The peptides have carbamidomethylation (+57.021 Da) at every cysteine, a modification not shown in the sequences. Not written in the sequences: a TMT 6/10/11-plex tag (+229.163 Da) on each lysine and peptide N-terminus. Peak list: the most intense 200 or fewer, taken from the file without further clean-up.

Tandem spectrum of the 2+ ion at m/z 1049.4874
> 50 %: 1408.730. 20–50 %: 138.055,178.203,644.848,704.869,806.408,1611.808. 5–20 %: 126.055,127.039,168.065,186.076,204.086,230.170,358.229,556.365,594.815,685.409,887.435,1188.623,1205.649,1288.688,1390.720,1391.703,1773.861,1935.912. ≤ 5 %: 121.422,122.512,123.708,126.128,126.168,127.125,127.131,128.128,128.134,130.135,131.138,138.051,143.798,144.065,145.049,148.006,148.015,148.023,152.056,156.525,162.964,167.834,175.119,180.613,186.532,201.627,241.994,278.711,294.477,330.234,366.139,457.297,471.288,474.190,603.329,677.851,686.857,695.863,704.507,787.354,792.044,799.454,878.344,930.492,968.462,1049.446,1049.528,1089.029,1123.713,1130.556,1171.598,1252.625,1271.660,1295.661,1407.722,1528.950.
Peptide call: QVVEN(+892.32)MTR
Conf.: fairly high
Modified residues: an N-glycan of composition HexNAc2Hex3 on N5 | Monoisotopic mass: 2096.9609 Da | Mass error: -0.3 ppm | Bond coverage: 7 of 7 | Source protein: Lysosomal alpha-glucosidase (Gaa, P70699) | Protein positions: 386-393 | Organism: Mus musculus
Matched peaks: {"175.119": "y1 +R", "358.229": "b1 +Q", "457.297": "b2 +V", "556.365": "b3 +V", "685.409": "b4 +E", "799.454": "b5 +N", "930.492": "b6 +M", "330.234": "a1", "138.055": "oxonium HexNAc fragment", "144.065": "oxonium HexNAc fragment", "168.065": "oxonium HexNAc-2H2O", "186.076": "oxonium HexNAc-H2O", "204.086": "oxonium HexNAc", "366.139": "oxonium HexHexNAc", "603.329": "Y0++", "704.869": "Y1++", "806.408": "Y2++", "887.435": "Y3++", "968.462": "Y4++", "1205.649": "Y0", "1408.730": "Y1", "1611.808": "Y2", "1773.861": "Y3", "1935.912": "Y4", "230.170": "tag ion", "126.128": "reporter", "127.125": "reporter", "127.131": "reporter", "128.128": "reporter", "128.134": "reporter", "130.135": "reporter", "131.138": "reporter"}

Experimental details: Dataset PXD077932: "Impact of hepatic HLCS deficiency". The sample is from Mus musculus. Conditions of this sample: run type: fraction series; material: liver; genotype: Hlcs floxed; time: 24 h fasted; tmt mix: eGFP-injected control and iCre-injected Hlcs liver knockout; fraction: 20. Digestion protease: trypsin. The measurements used Orbitrap Fusion Lumos as the mass spectrometer and HCD for fragmentation.